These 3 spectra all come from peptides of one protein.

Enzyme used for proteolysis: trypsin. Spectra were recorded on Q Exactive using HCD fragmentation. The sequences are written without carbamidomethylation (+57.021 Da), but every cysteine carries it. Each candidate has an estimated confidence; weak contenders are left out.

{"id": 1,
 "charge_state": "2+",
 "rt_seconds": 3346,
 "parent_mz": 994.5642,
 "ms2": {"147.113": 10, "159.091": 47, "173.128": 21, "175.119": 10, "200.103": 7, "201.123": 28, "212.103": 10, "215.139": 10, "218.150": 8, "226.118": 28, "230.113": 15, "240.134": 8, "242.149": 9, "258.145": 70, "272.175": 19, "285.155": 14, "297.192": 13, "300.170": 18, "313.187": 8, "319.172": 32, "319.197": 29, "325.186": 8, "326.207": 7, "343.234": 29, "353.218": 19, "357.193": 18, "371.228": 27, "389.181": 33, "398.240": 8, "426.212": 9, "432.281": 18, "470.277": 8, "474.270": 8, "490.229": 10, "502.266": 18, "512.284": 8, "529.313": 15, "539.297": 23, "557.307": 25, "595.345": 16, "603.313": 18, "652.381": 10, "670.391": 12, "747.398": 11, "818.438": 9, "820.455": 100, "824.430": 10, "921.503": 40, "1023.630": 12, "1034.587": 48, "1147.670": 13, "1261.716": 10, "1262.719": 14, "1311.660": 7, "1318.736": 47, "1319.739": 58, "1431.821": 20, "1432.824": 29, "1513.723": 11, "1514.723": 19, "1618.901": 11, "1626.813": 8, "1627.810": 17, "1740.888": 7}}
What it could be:
  SLGLWLGNIITPQYITAK	confident, 99%
Peak labels: 147.113 y1, 159.091 W immonium, 173.128 a2, 201.123 b2, 215.139 int IT, 218.150 y2, 226.118 int PQ, 240.134 b3-H2O, 258.145 b3, 272.175 int LW-CO, 285.155 int LGN, 300.170 int LW, 319.197 y3, 343.234 a4, 353.218 b4-H2O, 357.193 int GLW, 371.228 b4, 389.181 int PQY, 398.240 int LGNI, 432.281 y4, 470.277 int LGLW, 490.229 int TPQY, 502.266 int PQYI, 529.313 a5, 539.297 b5-H2O, 557.307 b5, 595.345 y5, 603.313 int PQYIT, 652.381 b6-H2O, 670.391 b6, 820.455 y7, 824.430 b8-NH3, 921.503 y8, 1034.587 y9, 1147.670 y10, 1261.716 y11, 1262.719 y11 isotope, 1318.736 y12, 1319.739 y12 isotope, 1431.821 y13, 1432.824 y13 isotope

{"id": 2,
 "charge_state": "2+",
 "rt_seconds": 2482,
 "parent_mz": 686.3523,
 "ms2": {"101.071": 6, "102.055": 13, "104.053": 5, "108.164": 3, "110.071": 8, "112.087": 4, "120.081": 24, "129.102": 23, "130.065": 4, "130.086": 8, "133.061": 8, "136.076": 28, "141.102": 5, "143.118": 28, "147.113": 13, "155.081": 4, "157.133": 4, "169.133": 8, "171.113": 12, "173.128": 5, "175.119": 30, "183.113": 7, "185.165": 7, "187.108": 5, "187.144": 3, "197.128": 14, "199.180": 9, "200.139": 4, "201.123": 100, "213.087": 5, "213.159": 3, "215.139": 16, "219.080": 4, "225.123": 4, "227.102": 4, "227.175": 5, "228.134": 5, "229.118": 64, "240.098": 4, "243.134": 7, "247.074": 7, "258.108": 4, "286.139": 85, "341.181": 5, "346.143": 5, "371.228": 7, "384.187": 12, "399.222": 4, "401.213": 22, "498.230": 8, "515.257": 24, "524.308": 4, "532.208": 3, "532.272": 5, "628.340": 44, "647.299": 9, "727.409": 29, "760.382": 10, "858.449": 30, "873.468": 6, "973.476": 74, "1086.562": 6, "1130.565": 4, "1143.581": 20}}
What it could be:
  DLGIDMVINPER	confident, 99%
Peak labels: 102.055 E immonium, 104.053 M immonium, 112.087 R-NH3 immonium, 143.118 int LG-CO, 171.113 int LG, 175.119 y1, 185.165 int VI-CO, 200.139 int IN-CO, 201.123 a2, 213.159 int VI, 219.080 int DM-CO, 227.102 int PE, 228.134 int IN, 229.118 b2, 247.074 int DM, 286.139 b3, 346.143 int DMV, 371.228 a4, 384.187 y3-NH3, 399.222 b4, 401.213 y3, 498.230 y4-NH3, 515.257 y4, 628.340 y5, 727.409 y6, 858.449 y7, 973.476 y8, 1086.562 y9, 1143.581 y10

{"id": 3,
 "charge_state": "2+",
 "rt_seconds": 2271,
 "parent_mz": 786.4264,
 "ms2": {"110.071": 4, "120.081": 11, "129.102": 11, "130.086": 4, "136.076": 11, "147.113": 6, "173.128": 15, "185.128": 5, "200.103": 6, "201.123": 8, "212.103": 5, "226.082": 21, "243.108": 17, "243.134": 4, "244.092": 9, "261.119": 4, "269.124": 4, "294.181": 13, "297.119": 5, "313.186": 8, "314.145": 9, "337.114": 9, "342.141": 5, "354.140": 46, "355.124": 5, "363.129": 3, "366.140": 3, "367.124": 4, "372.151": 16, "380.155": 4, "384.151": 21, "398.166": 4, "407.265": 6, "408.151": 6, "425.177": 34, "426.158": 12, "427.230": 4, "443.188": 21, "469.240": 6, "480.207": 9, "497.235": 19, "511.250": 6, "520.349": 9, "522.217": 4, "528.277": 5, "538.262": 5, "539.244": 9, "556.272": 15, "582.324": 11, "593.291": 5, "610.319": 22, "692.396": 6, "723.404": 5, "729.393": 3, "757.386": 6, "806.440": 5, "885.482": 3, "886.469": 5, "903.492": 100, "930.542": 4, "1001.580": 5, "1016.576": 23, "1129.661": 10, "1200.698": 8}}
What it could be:
  ENQALIPNGDLIFK	confident, 99%
Peak labels: 120.081 F immonium, 129.102 y1-H2O, 130.086 y1-NH3, 147.113 y1, 185.128 int AL, 200.103 int QA, 212.103 int PN, 226.082 b2-H2O, 243.108 int NQ, 244.092 b2, 269.124 int PNG, 294.181 y2, 313.186 int QAL, 314.145 int NQA, 354.140 b3-H2O, 355.124 b3-NH3, 372.151 b3, 384.151 int PNGD, 407.265 y3, 425.177 b4-H2O, 426.158 b4-NH3, 427.230 int NQAL, 443.188 b4, 497.235 int PNGDL, 520.349 y4, 528.277 a5, 538.262 b5-H2O, 539.244 b5-NH3, 556.272 b5, 610.319 int PNGDLI, 692.396 y6, 806.440 y7, 885.482 y8-H2O, 886.469 y8-NH3, 903.492 y8, 1016.576 y9, 1129.661 y10, 1200.698 y11

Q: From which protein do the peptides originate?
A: Trk system potassium uptake protein TrkA (Cthe_3183, A3DK99, Acetivibrio thermocellus).

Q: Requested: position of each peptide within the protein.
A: DLGIDMVINPER (114-125), ENQALIPNGDLIFK (188-201), SLGLWLGNIITPQYITAK (346-363).

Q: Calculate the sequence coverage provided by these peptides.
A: The sequence coverage is 44 of 465 residues, equal to 9%.